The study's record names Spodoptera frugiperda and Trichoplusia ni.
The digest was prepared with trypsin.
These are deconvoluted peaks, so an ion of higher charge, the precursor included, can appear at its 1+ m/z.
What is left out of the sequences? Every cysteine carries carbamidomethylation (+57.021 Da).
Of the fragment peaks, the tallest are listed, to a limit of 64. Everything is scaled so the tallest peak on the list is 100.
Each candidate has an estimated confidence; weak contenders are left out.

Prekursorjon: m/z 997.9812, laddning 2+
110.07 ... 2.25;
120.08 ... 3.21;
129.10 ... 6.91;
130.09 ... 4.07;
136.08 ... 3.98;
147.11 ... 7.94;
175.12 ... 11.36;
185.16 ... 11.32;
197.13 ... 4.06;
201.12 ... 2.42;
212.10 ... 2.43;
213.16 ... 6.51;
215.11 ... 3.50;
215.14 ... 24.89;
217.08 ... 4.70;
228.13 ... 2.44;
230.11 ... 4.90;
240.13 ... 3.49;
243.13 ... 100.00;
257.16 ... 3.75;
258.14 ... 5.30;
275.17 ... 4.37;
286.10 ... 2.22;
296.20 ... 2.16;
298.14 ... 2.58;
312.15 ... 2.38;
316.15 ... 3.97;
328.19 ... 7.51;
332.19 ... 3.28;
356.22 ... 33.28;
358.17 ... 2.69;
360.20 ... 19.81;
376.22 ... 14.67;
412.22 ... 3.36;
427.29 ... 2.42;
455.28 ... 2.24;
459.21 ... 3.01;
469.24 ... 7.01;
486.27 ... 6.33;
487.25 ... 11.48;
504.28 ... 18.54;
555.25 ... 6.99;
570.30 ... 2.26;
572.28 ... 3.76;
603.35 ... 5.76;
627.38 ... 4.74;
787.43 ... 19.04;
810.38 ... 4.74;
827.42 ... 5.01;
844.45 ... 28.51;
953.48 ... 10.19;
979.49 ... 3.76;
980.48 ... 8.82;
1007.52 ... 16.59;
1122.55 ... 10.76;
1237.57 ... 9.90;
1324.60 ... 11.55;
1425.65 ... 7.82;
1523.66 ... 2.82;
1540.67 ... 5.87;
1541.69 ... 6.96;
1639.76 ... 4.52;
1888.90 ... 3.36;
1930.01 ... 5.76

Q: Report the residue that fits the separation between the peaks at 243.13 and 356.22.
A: Spacing 113.09 -> leucine or isoleucine (L/I), residue mass 113.08.

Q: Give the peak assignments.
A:
- y1, 147.11
- y2, 275.17
- y3, 376.22
- y4, 504.28
- y5, 603.35
- y7, 787.43
- y8, 844.45
- y9, 1007.52
- y10, 1122.55
- y11, 1237.57
- y12, 1324.60
- y13, 1425.65
- y14, 1540.67
- y15, 1639.76
- b2, 243.13
- b3, 356.22
- b4, 455.28
- y1-H2O, 129.10
- y1-NH3, 130.09
- y2-H2O, 257.16
- y2-NH3, 258.14
- y4-H2O, 486.27
- y4-NH3, 487.25
- a2, 215.14
- a4, 427.29
- int(IV-CO), 185.16
- int(QT-H2O), 212.10
- int(IV), 213.16
- int(DT), 217.08
- int(VQ), 228.13
- int(QT), 230.11
- int(VDT-H2O), 298.14
- int(VDT), 316.15
- int(IVD), 328.19
- int(PSVQ), 412.22
- immonium Y, 136.08
- y14 isotope, 1541.69

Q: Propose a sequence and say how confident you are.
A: LEIVDTSN[Deamidated]DYGPSVQTQK
Posterior probability: 99%